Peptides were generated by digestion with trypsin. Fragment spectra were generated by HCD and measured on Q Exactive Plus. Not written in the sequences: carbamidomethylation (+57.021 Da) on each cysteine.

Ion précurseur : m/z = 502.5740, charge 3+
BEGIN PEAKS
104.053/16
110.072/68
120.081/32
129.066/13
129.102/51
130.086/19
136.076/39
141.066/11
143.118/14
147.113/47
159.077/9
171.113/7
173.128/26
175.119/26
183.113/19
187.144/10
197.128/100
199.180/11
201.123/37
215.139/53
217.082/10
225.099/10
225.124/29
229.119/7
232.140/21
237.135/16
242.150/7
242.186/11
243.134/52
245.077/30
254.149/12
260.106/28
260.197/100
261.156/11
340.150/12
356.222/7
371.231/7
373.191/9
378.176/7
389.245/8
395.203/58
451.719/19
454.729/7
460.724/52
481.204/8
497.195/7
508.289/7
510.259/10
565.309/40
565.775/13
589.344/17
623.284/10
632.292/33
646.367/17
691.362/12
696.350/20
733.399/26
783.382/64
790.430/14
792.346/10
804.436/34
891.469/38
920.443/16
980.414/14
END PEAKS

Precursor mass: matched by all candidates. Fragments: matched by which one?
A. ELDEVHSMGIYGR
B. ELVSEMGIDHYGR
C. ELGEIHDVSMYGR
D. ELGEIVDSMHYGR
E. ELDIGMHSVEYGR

A fits best. Ion matches (b and y): 12 for A, 5 for B, 5 for C, 5 for D and 5 for E.

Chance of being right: 0.99
Fragment matches: 104.053 (imm M) | 110.072 (imm H) | 136.076 (imm Y) | 143.118 (internal-GI-CO) | 171.113 (internal-GI) | 175.119 (y1) | 201.123 (internal-LD-CO) | 215.139 (a2) | 217.082 (internal-DE-CO) | 225.099 (internal-HS) | 225.124 (b2-H2O) | 229.119 (internal-LD) | 232.140 (y2) | 237.135 (internal-VH) | 243.134 (b2) | 245.077 (internal-DE) | 340.150 (b3-H2O) | 378.176 (y3-NH3) | 395.203 (y3) | 451.719 (y8-H2O^2) | 460.724 (y8^2) | 481.204 (internal-DEVH) | 508.289 (y4) | 510.259 (y9^2) | 565.309 (y5) | 565.775 (y10-H2O^2) | 623.284 (y11-H2O^2) | 632.292 (y11^2) | 696.350 (y6) | 783.382 (y7) | 792.346 (b7-H2O) | 920.443 (y8) | 980.414 (b9-H2O)